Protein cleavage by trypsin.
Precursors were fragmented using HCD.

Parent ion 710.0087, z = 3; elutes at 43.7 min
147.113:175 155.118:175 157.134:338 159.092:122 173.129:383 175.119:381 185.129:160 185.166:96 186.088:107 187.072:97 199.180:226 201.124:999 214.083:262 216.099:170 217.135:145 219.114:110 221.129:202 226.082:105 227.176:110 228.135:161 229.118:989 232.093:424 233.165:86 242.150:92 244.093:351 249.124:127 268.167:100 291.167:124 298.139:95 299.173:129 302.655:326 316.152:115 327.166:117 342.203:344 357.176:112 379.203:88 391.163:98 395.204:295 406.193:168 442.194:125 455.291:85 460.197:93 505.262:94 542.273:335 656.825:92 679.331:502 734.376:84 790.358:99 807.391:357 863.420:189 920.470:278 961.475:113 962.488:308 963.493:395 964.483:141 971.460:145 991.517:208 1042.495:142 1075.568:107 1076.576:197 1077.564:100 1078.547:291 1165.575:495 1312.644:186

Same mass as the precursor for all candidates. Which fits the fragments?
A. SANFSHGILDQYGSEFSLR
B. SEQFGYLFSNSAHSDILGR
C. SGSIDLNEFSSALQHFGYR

It's C: SGSIDLNEFSSALQHFGYR. Number of matched b and y ions: 2 for A, 1 for B and 12 for C.

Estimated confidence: firm
Peaks accounted for:
| m/z | ion |
|---|---|
| 175.119 | y1 |
| 214.083 | b3-H2O |
| 232.093 | b3 |
| 298.139 | internal SID-H2O |
| 316.152 | internal SID |
| 327.166 | b4-H2O |
| 342.203 | internal IDL |
| 357.176 | internal LNE |
| 391.163 | internal NEF |
| 395.204 | y3 |
| 442.194 | b5-H2O |
| 542.273 | y4 |
| 656.825 | y11^2+ |
| 679.331 | y5 |
| 790.358 | y6-NH3 |
| 807.391 | y6 |
| 920.470 | y7 |
| 991.517 | y8 |
| 1078.547 | y9 |
| 1165.575 | y10 |
| 1312.644 | y11 |